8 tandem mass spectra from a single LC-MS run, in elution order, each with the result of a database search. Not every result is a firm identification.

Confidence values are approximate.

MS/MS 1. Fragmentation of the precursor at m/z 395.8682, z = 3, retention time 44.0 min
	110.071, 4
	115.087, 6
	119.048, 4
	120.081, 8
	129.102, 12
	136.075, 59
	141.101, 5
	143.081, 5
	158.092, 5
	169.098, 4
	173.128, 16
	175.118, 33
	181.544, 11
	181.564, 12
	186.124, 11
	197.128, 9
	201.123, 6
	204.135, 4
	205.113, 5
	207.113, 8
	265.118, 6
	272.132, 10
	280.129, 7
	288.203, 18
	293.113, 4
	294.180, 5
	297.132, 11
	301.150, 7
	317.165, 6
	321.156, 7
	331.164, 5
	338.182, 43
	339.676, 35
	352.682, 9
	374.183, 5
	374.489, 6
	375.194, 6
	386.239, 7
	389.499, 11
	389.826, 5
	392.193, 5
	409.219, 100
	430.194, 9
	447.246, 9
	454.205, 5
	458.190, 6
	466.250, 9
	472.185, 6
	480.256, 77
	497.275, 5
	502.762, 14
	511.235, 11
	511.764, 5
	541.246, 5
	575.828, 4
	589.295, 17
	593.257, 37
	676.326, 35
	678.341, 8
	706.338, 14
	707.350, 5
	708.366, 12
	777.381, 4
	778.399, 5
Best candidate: YEK(cam)DIAAYR, 0.70
Ions assigned:
	110.071, 4 (unassigned)
	115.087, 6 (int. AA-CO)
	119.048, 4 (unassigned)
	120.081, 8 (unassigned)
	129.102, 12 (unassigned)
	136.075, 59 (Y immonium)
	141.101, 5 (unassigned)
	143.081, 5 (int. AA)
	158.092, 5 (y1-NH3)
	169.098, 4 (unassigned)
	173.128, 16 (unassigned)
	175.118, 33 (y1)
	181.544, 11 (unassigned)
	181.564, 12 (unassigned)
	186.124, 11 (unassigned)
	197.128, 9 (unassigned)
	201.123, 6 (unassigned)
	204.135, 4 (unassigned)
	205.113, 5 (y3^2)
	207.113, 8 (unassigned)
	265.118, 6 (a2)
	272.132, 10 (unassigned)
	280.129, 7 (unassigned)
	288.203, 18 (unassigned)
	293.113, 4 (b2)
	294.180, 5 (unassigned)
	297.132, 11 (b4^2)
	301.150, 7 (int. K(cam)D)
	317.165, 6 (unassigned)
	321.156, 7 (y2-NH3)
	331.164, 5 (unassigned)
	338.182, 43 (y2)
	339.676, 35 (unassigned)
	352.682, 9 (unassigned)
	374.183, 5 (unassigned)
	374.489, 6 (unassigned)
	375.194, 6 (unassigned)
	386.239, 7 (unassigned)
	389.499, 11 (unassigned)
	389.826, 5 (unassigned)
	392.193, 5 (y3-NH3)
	409.219, 100 (y3)
	430.194, 9 (int. EK(cam)D)
	447.246, 9 (y7^2)
	454.205, 5 (unassigned)
	458.190, 6 (unassigned)
	466.250, 9 (unassigned)
	472.185, 6 (unassigned)
	480.256, 77 (y4)
	497.275, 5 (unassigned)
	502.762, 14 (y8-H2O^2)
	511.235, 11 (unassigned)
	511.764, 5 (y8^2)
	541.246, 5 (unassigned)
	575.828, 4 (unassigned)
	589.295, 17 (unassigned)
	593.257, 37 (b4)
	676.326, 35 (unassigned)
	678.341, 8 (a5)
	706.338, 14 (b5)
	707.350, 5 (unassigned)
	708.366, 12 (y6)
	777.381, 4 (b6)
	778.399, 5 (unassigned)

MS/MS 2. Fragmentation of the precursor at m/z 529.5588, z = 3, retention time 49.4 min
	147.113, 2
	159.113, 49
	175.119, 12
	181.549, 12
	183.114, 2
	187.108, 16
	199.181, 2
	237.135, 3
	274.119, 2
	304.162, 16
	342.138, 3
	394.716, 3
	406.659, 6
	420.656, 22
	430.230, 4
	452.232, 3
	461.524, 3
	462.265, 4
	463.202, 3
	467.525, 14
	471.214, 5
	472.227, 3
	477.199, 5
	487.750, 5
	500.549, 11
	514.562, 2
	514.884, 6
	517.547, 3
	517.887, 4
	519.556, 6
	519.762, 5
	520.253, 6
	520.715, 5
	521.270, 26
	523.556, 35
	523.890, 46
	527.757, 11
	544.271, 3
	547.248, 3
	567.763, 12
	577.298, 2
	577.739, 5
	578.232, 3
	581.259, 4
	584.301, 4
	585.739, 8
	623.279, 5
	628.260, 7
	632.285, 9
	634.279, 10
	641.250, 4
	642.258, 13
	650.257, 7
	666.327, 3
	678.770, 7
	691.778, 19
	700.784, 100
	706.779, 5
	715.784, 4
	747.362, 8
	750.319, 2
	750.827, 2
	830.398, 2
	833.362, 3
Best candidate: SVTEQGAELSNEER, carrying a calcium ion in place of two protons (+37.947 Da) at an undetermined site, 0.90
Ions assigned:
	147.113, 2 (unassigned)
	159.113, 49 (a2)
	175.119, 12 (y1)
	181.549, 12 (unassigned)
	183.114, 2 (unassigned)
	187.108, 16 (b2)
	199.181, 2 (unassigned)
	237.135, 3 (unassigned)
	274.119, 2 (unassigned)
	304.162, 16 (y2)
	342.138, 3 (unassigned)
	394.716, 3 (unassigned)
	406.659, 6 (unassigned)
	420.656, 22 (unassigned)
	430.230, 4 (unassigned)
	452.232, 3 (unassigned)
	461.524, 3 (unassigned)
	462.265, 4 (unassigned)
	463.202, 3 (unassigned)
	467.525, 14 (y12^3)
	471.214, 5 (unassigned)
	472.227, 3 (unassigned)
	477.199, 5 (unassigned)
	487.750, 5 (unassigned)
	500.549, 11 (y13^3)
	514.562, 2 (unassigned)
	514.884, 6 (unassigned)
	517.547, 3 (unassigned)
	517.887, 4 (unassigned)
	519.556, 6 (unassigned)
	519.762, 5 (unassigned)
	520.253, 6 (unassigned)
	520.715, 5 (unassigned)
	521.270, 26 (unassigned)
	523.556, 35 (p-H2O^3)
	523.890, 46 (p-H2O^3 13C)
	527.757, 11 (unassigned)
	544.271, 3 (unassigned)
	547.248, 3 (y4)
	567.763, 12 (unassigned)
	577.298, 2 (unassigned)
	577.739, 5 (unassigned)
	578.232, 3 (unassigned)
	581.259, 4 (unassigned)
	584.301, 4 (unassigned)
	585.739, 8 (y10^2)
	623.279, 5 (unassigned)
	628.260, 7 (unassigned)
	632.285, 9 (unassigned)
	634.279, 10 (y5)
	641.250, 4 (y11-H2O^2)
	642.258, 13 (unassigned)
	650.257, 7 (y11^2)
	666.327, 3 (unassigned)
	678.770, 7 (unassigned)
	691.778, 19 (y12-H2O^2)
	700.784, 100 (y12^2)
	706.779, 5 (unassigned)
	715.784, 4 (unassigned)
	747.362, 8 (y6)
	750.319, 2 (y13^2)
	750.827, 2 (y13^2 13C)
	830.398, 2 (unassigned)
	833.362, 3 (unassigned)

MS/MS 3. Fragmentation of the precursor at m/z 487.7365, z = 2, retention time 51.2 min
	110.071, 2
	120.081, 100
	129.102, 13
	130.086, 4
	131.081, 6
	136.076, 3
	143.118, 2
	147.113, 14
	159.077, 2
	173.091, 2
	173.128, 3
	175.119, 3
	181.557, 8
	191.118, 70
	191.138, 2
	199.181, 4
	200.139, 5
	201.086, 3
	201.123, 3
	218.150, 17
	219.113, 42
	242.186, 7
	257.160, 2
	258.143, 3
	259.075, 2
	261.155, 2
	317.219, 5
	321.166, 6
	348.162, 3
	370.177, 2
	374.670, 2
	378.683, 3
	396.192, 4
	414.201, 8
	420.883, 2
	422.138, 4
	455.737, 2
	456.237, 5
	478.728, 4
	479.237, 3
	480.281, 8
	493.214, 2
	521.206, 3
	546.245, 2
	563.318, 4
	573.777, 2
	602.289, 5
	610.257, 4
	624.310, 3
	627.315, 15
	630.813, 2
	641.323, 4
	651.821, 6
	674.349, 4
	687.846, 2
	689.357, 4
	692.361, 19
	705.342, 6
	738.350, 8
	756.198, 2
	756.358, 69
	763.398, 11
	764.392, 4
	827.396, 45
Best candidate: FAEM(ox)YVAK, 0.99
Modified residues: oxidation on M4
Precursor mass error: +0.6 ppm
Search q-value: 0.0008
Protein match: Elongation factor 2 (Eef2, P58252)
Peptide ends: one end was not made by the enzyme
Ions assigned:
	110.071, 2 (unassigned)
	120.081, 100 (F immonium)
	129.102, 13 (y1-H2O)
	130.086, 4 (y1-NH3)
	131.081, 6 (unassigned)
	136.076, 3 (Y immonium)
	143.118, 2 (unassigned)
	147.113, 14 (y1)
	159.077, 2 (unassigned)
	173.091, 2 (int. AE-CO)
	173.128, 3 (unassigned)
	175.119, 3 (unassigned)
	181.557, 8 (unassigned)
	191.118, 70 (a2)
	191.138, 2 (unassigned)
	199.181, 4 (unassigned)
	200.139, 5 (y2-H2O)
	201.086, 3 (int. AE)
	201.123, 3 (y2-NH3)
	218.150, 17 (y2)
	219.113, 42 (b2)
	242.186, 7 (unassigned)
	257.160, 2 (unassigned)
	258.143, 3 (unassigned)
	259.075, 2 (unassigned)
	261.155, 2 (unassigned)
	317.219, 5 (y3)
	321.166, 6 (unassigned)
	348.162, 3 (unassigned)
	370.177, 2 (unassigned)
	374.670, 2 (unassigned)
	378.683, 3 (y6^2)
	396.192, 4 (unassigned)
	414.201, 8 (y7^2)
	420.883, 2 (unassigned)
	422.138, 4 (unassigned)
	455.737, 2 (p-CH4SO^2)
	456.237, 5 (unassigned)
	478.728, 4 (p-H2O^2)
	479.237, 3 (unassigned)
	480.281, 8 (y4)
	493.214, 2 (unassigned)
	521.206, 3 (unassigned)
	546.245, 2 (unassigned)
	563.318, 4 (y5-CH4SO)
	573.777, 2 (unassigned)
	602.289, 5 (unassigned)
	610.257, 4 (unassigned)
	624.310, 3 (unassigned)
	627.315, 15 (y5)
	630.813, 2 (unassigned)
	641.323, 4 (unassigned)
	651.821, 6 (unassigned)
	674.349, 4 (unassigned)
	687.846, 2 (unassigned)
	689.357, 4 (unassigned)
	692.361, 19 (y6-CH4SO)
	705.342, 6 (unassigned)
	738.350, 8 (y6-H2O)
	756.198, 2 (unassigned)
	756.358, 69 (y6)
	763.398, 11 (y7-CH4SO)
	764.392, 4 (unassigned)
	827.396, 45 (y7)

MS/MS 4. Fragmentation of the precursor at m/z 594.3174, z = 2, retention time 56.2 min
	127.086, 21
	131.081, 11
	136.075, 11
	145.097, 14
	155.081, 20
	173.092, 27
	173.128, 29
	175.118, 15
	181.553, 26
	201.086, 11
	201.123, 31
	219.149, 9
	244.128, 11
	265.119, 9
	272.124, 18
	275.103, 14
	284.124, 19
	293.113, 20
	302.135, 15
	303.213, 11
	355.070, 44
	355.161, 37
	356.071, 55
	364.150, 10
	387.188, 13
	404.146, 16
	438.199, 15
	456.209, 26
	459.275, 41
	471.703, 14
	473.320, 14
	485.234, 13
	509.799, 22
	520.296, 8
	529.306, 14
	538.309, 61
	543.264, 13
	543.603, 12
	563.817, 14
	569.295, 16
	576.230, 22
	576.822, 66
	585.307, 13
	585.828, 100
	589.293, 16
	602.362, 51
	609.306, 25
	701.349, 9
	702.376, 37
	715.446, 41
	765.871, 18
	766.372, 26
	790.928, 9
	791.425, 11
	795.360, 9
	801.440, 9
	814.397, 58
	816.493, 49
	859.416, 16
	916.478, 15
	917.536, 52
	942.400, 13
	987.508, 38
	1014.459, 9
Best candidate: VTADVINAAE(cam)K, 0.30 or VTADVINAAEK(cam), 0.05
The doubt is over which residue is modified.
Ions assigned, assuming the first:
	127.086, 21 (unassigned)
	131.081, 11 (unassigned)
	136.075, 11 (unassigned)
	145.097, 14 (unassigned)
	155.081, 20 (unassigned)
	173.092, 27 (unassigned)
	173.128, 29 (a2)
	175.118, 15 (unassigned)
	181.553, 26 (unassigned)
	201.086, 11 (unassigned)
	201.123, 31 (b2)
	219.149, 9 (unassigned)
	244.128, 11 (unassigned)
	265.119, 9 (unassigned)
	272.124, 18 (unassigned)
	275.103, 14 (unassigned)
	284.124, 19 (unassigned)
	293.113, 20 (unassigned)
	302.135, 15 (unassigned)
	303.213, 11 (unassigned)
	355.070, 44 (unassigned)
	355.161, 37 (unassigned)
	356.071, 55 (unassigned)
	364.150, 10 (unassigned)
	387.188, 13 (b4)
	404.146, 16 (unassigned)
	438.199, 15 (unassigned)
	456.209, 26 (unassigned)
	459.275, 41 (unassigned)
	471.703, 14 (unassigned)
	473.320, 14 (unassigned)
	485.234, 13 (unassigned)
	509.799, 22 (unassigned)
	520.296, 8 (unassigned)
	529.306, 14 (unassigned)
	538.309, 61 (unassigned)
	543.264, 13 (unassigned)
	543.603, 12 (unassigned)
	563.817, 14 (unassigned)
	569.295, 16 (unassigned)
	576.230, 22 (unassigned)
	576.822, 66 (unassigned)
	585.307, 13 (p-H2O^2)
	585.828, 100 (unassigned)
	589.293, 16 (y5)
	602.362, 51 (unassigned)
	609.306, 25 (unassigned)
	701.349, 9 (unassigned)
	702.376, 37 (y6)
	715.446, 41 (unassigned)
	765.871, 18 (unassigned)
	766.372, 26 (unassigned)
	790.928, 9 (unassigned)
	791.425, 11 (unassigned)
	795.360, 9 (unassigned)
	801.440, 9 (y7)
	814.397, 58 (unassigned)
	816.493, 49 (unassigned)
	859.416, 16 (unassigned)
	916.478, 15 (y8)
	917.536, 52 (unassigned)
	942.400, 13 (unassigned)
	987.508, 38 (y9)
	1014.459, 9 (unassigned)

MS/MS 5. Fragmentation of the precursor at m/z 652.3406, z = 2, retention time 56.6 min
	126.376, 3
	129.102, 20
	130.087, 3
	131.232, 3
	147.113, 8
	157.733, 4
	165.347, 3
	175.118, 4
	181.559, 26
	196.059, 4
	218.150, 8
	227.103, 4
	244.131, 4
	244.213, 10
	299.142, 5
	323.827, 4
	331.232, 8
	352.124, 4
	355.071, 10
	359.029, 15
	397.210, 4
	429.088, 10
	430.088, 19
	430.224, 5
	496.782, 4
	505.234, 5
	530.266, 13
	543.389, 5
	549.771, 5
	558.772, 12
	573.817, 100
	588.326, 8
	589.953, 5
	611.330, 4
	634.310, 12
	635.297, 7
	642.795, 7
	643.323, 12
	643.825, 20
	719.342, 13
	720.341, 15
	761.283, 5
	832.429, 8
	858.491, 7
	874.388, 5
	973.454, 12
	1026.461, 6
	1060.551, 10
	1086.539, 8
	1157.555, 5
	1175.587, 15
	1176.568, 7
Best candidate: KDSDEADLVLAK, 0.99
Modified residues: none
Precursor mass error: -0.0 ppm
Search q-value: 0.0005
Protein match: Chromobox protein homolog 3 (Cbx3, P23198)
Peptide ends: one end was not made by the enzyme
Ions assigned:
	126.376, 3 (unassigned)
	129.102, 20 (y1-H2O)
	130.087, 3 (y1-NH3)
	131.232, 3 (unassigned)
	147.113, 8 (y1)
	157.733, 4 (unassigned)
	165.347, 3 (unassigned)
	175.118, 4 (unassigned)
	181.559, 26 (unassigned)
	196.059, 4 (unassigned)
	218.150, 8 (y2)
	227.103, 4 (b2-NH3)
	244.131, 4 (b2)
	244.213, 10 (unassigned)
	299.142, 5 (unassigned)
	323.827, 4 (unassigned)
	331.232, 8 (y3)
	352.124, 4 (unassigned)
	355.071, 10 (unassigned)
	359.029, 15 (unassigned)
	397.210, 4 (unassigned)
	429.088, 10 (unassigned)
	430.088, 19 (unassigned)
	430.224, 5 (unassigned)
	496.782, 4 (unassigned)
	505.234, 5 (unassigned)
	530.266, 13 (unassigned)
	543.389, 5 (y5)
	549.771, 5 (unassigned)
	558.772, 12 (unassigned)
	573.817, 100 (unassigned)
	588.326, 8 (unassigned)
	589.953, 5 (unassigned)
	611.330, 4 (unassigned)
	634.310, 12 (unassigned)
	635.297, 7 (unassigned)
	642.795, 7 (unassigned)
	643.323, 12 (p-H2O^2)
	643.825, 20 (p-NH3^2)
	719.342, 13 (unassigned)
	720.341, 15 (unassigned)
	761.283, 5 (b7)
	832.429, 8 (unassigned)
	858.491, 7 (y8)
	874.388, 5 (b8)
	973.454, 12 (b9)
	1026.461, 6 (unassigned)
	1060.551, 10 (y10)
	1086.539, 8 (b10)
	1157.555, 5 (b11)
	1175.587, 15 (y11)
	1176.568, 7 (unassigned)

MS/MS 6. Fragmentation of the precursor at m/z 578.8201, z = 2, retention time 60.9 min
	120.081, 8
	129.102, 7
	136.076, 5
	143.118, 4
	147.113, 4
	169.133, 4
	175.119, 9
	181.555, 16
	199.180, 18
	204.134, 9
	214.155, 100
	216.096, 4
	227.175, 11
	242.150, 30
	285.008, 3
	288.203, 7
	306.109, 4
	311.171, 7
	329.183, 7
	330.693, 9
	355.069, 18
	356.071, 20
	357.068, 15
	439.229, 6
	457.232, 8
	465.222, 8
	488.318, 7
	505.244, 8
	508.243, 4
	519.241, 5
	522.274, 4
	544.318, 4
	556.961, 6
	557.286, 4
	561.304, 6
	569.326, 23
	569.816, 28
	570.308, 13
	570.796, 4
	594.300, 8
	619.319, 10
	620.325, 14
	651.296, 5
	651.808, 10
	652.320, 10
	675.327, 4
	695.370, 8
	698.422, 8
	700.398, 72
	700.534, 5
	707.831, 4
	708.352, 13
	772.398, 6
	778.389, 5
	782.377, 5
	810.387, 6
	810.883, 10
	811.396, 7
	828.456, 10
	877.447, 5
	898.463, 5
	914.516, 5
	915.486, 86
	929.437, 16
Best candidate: (cam)-ALSQPDTVLR, 0.65
Ions assigned:
	120.081, 8 (unassigned)
	129.102, 7 (unassigned)
	136.076, 5 (unassigned)
	143.118, 4 (unassigned)
	147.113, 4 (unassigned)
	169.133, 4 (unassigned)
	175.119, 9 (y1)
	181.555, 16 (unassigned)
	199.180, 18 (unassigned)
	204.134, 9 (unassigned)
	214.155, 100 (a2)
	216.096, 4 (int. SQ)
	227.175, 11 (unassigned)
	242.150, 30 (b2)
	285.008, 3 (unassigned)
	288.203, 7 (y2)
	306.109, 4 (unassigned)
	311.171, 7 (b3-H2O)
	329.183, 7 (b3)
	330.693, 9 (unassigned)
	355.069, 18 (unassigned)
	356.071, 20 (unassigned)
	357.068, 15 (unassigned)
	439.229, 6 (b4-H2O)
	457.232, 8 (unassigned)
	465.222, 8 (unassigned)
	488.318, 7 (y4)
	505.244, 8 (unassigned)
	508.243, 4 (unassigned)
	519.241, 5 (unassigned)
	522.274, 4 (unassigned)
	544.318, 4 (unassigned)
	556.961, 6 (unassigned)
	557.286, 4 (unassigned)
	561.304, 6 (unassigned)
	569.326, 23 (unassigned)
	569.816, 28 (p-H2O^2)
	570.308, 13 (p-NH3^2)
	570.796, 4 (unassigned)
	594.300, 8 (unassigned)
	619.319, 10 (unassigned)
	620.325, 14 (unassigned)
	651.296, 5 (unassigned)
	651.808, 10 (unassigned)
	652.320, 10 (unassigned)
	675.327, 4 (unassigned)
	695.370, 8 (unassigned)
	698.422, 8 (unassigned)
	700.398, 72 (y6)
	700.534, 5 (unassigned)
	707.831, 4 (unassigned)
	708.352, 13 (unassigned)
	772.398, 6 (unassigned)
	778.389, 5 (unassigned)
	782.377, 5 (unassigned)
	810.387, 6 (unassigned)
	810.883, 10 (unassigned)
	811.396, 7 (unassigned)
	828.456, 10 (y7)
	877.447, 5 (unassigned)
	898.463, 5 (y8-NH3)
	914.516, 5 (unassigned)
	915.486, 86 (y8)
	929.437, 16 (unassigned)

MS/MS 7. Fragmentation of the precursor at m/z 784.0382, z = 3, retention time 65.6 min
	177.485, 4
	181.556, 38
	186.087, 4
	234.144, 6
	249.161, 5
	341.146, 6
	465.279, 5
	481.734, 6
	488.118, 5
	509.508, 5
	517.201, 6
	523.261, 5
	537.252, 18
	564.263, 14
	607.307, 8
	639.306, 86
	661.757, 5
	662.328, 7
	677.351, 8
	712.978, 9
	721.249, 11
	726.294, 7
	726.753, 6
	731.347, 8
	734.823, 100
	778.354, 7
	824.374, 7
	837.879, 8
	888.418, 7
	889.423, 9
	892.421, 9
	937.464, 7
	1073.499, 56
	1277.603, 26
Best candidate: YLNRDPEGQPGGELM(ox)LGGTDSK, 0.85
Modified residues: oxidation on M15
Precursor mass error: +0.9 ppm
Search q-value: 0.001
Peptide ends: one end was not made by the enzyme
Ions assigned:
	177.485, 4 (unassigned)
	181.556, 38 (unassigned)
	186.087, 4 (int. GQ)
	234.144, 6 (y2)
	249.161, 5 (a2)
	341.146, 6 (int. PGGE)
	465.279, 5 (unassigned)
	481.734, 6 (unassigned)
	488.118, 5 (unassigned)
	509.508, 5 (unassigned)
	517.201, 6 (unassigned)
	523.261, 5 (unassigned)
	537.252, 18 (b9^2)
	564.263, 14 (y6)
	607.307, 8 (y13-CH4SO^2)
	639.306, 86 (y13^2)
	661.757, 5 (unassigned)
	662.328, 7 (b5)
	677.351, 8 (y7)
	712.978, 9 (unassigned)
	721.249, 11 (unassigned)
	726.294, 7 (unassigned)
	726.753, 6 (unassigned)
	731.347, 8 (unassigned)
	734.823, 100 (unassigned)
	778.354, 7 (p-NH3^3)
	824.374, 7 (y8)
	837.879, 8 (unassigned)
	888.418, 7 (b7)
	889.423, 9 (unassigned)
	892.421, 9 (unassigned)
	937.464, 7 (y9)
	1073.499, 56 (b9)
	1277.603, 26 (y13)

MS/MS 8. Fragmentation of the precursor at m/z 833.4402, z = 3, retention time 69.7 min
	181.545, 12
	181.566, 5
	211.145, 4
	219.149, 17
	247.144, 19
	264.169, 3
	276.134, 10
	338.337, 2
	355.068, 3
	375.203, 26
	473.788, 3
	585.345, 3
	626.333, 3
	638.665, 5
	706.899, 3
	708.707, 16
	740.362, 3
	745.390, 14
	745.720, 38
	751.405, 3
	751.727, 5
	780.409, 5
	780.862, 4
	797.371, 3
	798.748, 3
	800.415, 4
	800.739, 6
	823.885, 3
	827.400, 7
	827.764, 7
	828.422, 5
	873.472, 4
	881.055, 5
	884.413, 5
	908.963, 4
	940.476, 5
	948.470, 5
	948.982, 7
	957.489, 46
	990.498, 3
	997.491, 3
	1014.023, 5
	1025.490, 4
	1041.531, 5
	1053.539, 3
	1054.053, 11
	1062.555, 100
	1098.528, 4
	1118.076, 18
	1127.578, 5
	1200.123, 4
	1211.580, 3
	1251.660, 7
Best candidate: VFQPLPH(cam)ENKPLTLSSYQTNK, 0.45 or VFQPLPHE(cam)NKPLTLSSYQTNK, 0.25
The doubt is over which residue is modified.
Ions assigned, assuming the first:
	181.545, 12 (unassigned)
	181.566, 5 (unassigned)
	211.145, 4 (int. PL)
	219.149, 17 (a2)
	247.144, 19 (b2)
	264.169, 3 (unassigned)
	276.134, 10 (int. FQ)
	338.337, 2 (unassigned)
	355.068, 3 (unassigned)
	375.203, 26 (b3)
	473.788, 3 (unassigned)
	585.345, 3 (b5)
	626.333, 3 (y11^2)
	638.665, 5 (unassigned)
	706.899, 3 (unassigned)
	708.707, 16 (y18^3)
	740.362, 3 (y6)
	745.390, 14 (unassigned)
	745.720, 38 (unassigned)
	751.405, 3 (unassigned)
	751.727, 5 (unassigned)
	780.409, 5 (unassigned)
	780.862, 4 (unassigned)
	797.371, 3 (unassigned)
	798.748, 3 (unassigned)
	800.415, 4 (y20^3)
	800.739, 6 (unassigned)
	823.885, 3 (unassigned)
	827.400, 7 (unassigned)
	827.764, 7 (p-NH3^3)
	828.422, 5 (unassigned)
	873.472, 4 (unassigned)
	881.055, 5 (unassigned)
	884.413, 5 (unassigned)
	908.963, 4 (y15^2)
	940.476, 5 (y8)
	948.470, 5 (unassigned)
	948.982, 7 (y16-NH3^2)
	957.489, 46 (y16^2)
	990.498, 3 (unassigned)
	997.491, 3 (unassigned)
	1014.023, 5 (y17^2)
	1025.490, 4 (unassigned)
	1041.531, 5 (y9)
	1053.539, 3 (unassigned)
	1054.053, 11 (y18-NH3^2)
	1062.555, 100 (y18^2)
	1098.528, 4 (unassigned)
	1118.076, 18 (y19-NH3^2)
	1127.578, 5 (unassigned)
	1200.123, 4 (y20^2)
	1211.580, 3 (unassigned)
	1251.660, 7 (y11)

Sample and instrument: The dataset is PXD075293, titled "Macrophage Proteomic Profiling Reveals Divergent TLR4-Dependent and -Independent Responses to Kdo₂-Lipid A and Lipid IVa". Species sampled: Mus musculus. Sample conditions: strain: immortalized bone-marrow-derived macrophages (iBMDM); material: cells; genotype: wild type; treatment: Pam3CSK4 priming then transfected Kdo2-lipid A (double stimulation); time: 6 h priming then 24 h transfection. The proteins were cleaved with trypsin. Spectra were acquired by HCD fragmentation; the instrument was LTQ Orbitrap Elite.